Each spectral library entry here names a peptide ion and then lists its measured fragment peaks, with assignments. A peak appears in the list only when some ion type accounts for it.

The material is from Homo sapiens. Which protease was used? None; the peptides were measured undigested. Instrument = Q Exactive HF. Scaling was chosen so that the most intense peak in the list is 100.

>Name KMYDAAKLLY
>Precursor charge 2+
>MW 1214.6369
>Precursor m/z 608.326
136.076 = 3 = imm Y
182.082 = 5 = y1
199.181 = 5 = internal LL-28
227.176 = 4 = internal LL
260.143 = 5 = b2
295.166 = 12 = y2
421.173 = 3 = internal YDAA
423.207 = 3 = b3
536.346 = 5 = y4
538.235 = 5 = b4
678.421 = 4 = y6
680.309 = 15 = b6
775.438 = 13 = y7-18
793.448 = 6 = y7
808.405 = 20 = b7
893.493 = 8 = a8
903.478 = 23 = b8-18
921.489 = 49 = b8
956.511 = 21 = y8
1006.578 = 29 = a9
1017.546 = 4 = b9-17
1034.573 = 32 = b9
1087.551 = 13 = y9
1215.647 = 100 = parent
//
Probability correct: 0.99

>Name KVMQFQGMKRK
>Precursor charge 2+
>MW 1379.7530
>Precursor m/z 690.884
129.102 = 2 = y1-18
619.373 = 1 = y5
681.881 = 1 = parent-18^2
747.432 = 2 = y6
894.501 = 3 = y7
1022.560 = 4 = y8
1153.600 = 13 = y9
1234.662 = 2 = b10
1252.669 = 15 = y10
1380.765 = 100 = parent
//
Probability correct: 0.99